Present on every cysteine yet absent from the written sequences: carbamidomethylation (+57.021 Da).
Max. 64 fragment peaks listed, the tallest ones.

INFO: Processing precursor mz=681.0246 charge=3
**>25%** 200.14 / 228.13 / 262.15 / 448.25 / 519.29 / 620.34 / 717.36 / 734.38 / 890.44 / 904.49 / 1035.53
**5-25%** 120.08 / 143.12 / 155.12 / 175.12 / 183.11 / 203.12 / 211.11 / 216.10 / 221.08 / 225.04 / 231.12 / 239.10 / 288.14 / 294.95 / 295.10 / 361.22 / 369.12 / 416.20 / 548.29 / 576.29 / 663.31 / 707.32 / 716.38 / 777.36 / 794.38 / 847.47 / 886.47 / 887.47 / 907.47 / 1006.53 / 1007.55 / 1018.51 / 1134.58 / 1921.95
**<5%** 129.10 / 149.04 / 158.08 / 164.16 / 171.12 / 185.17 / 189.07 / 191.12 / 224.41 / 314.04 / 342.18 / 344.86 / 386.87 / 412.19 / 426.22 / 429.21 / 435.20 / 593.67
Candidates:
1) NLNSFFAIVMGLNTASVSR (confidence 99%)
PTMs: none
Theoretical neutral mass: 2040.0462 Da
Matched intensity: 84%
Bonds covered: 16 of 18
Protein: Rap guanine nucleotide exchange factor 5 (RAPGEF5, Q92565)
Position in protein: 432-450
Ion assignments: Imm-F (120.08); y1 (175.12); int(MG) (189.07); a2 (200.14); int(VM-28) (203.12); b2-17 (211.11); int(NT) (216.10); b2 (228.13); int(VM) (231.12); y2 (262.15); int(VMG) (288.14); b3 (342.18); y3 (361.22); b4-17 (412.19); int(MGLN) (416.20); b4 (429.21); y4 (448.25); y5 (519.29); b5 (576.29); y6 (620.34); y7-18 (716.38); y7-17 (717.36); y7 (734.38); b7-17 (777.36); b7 (794.38); y8 (847.47); y9-18 (886.47); y9-17 (887.47); b8-17 (890.44); y9 (904.49); b8 (907.47); b9 (1006.53); y10-17 (1018.51); y10 (1035.53)

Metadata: Species: Homo sapiens. Enzymatic digestion was performed using trypsin. These are HCD spectra.